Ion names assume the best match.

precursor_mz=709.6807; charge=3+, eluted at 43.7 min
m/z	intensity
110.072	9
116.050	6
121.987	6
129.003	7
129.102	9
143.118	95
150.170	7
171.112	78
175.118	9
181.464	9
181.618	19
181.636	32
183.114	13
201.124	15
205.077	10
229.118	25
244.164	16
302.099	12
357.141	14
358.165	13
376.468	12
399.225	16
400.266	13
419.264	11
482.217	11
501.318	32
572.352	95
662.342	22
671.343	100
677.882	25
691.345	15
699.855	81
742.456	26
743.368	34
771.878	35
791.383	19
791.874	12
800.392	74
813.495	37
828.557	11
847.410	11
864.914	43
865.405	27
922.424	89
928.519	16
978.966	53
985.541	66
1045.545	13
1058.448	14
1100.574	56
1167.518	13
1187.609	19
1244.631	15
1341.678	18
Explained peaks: 129.102 y1-H2O, 143.118 a2, 171.112 b2, 201.124 LD-CO internal, 229.118 LD internal, 244.164 y2, 302.099 DEG internal, 357.141 PGSN[Deamidated] internal, 399.225 b4, 400.266 y3, 501.318 y4, 572.352 y5, 662.342 y14-H2O^2, 671.343 y14^2, 691.345 y15-NH3^2, 699.855 y15^2, 742.456 y7, 743.368 y16^2, 771.878 y17^2, 791.383 y18-H2O^2, 791.874 y18-NH3^2, 800.392 y18^2, 813.495 y8, 864.914 y19^2, 865.405 b10-H2O, 922.424 y20^2, 928.519 y9, 978.966 y21^2, 985.541 y10, 1100.574 y11, 1187.609 y12, 1244.631 y13, 1341.678 y14
Call: AVLDEGGSGPGSN[Deamidated]GDAAVATRPK
Match confidence: very high
Competing matches: -
Theoretical neutral mass: 2126.0240 Da; Error: -1.7 ppm; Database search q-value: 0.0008; Observed mass: 2126.020 Da

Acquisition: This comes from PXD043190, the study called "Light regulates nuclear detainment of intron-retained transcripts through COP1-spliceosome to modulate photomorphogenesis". The biological material was derived from Arabidopsis thaliana. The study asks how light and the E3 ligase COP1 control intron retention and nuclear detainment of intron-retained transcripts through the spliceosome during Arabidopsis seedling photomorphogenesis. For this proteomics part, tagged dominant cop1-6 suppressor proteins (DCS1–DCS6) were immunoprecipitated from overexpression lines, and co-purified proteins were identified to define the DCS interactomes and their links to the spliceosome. The sample: genotype: DCS1 overexpression (YFP tag); treatment: immunoprecipitation bait DCS1 (YFP tag). Digestion enzyme: trypsin. Tandem mass spectra were obtained on Orbitrap Fusion by means of HCD fragmentation.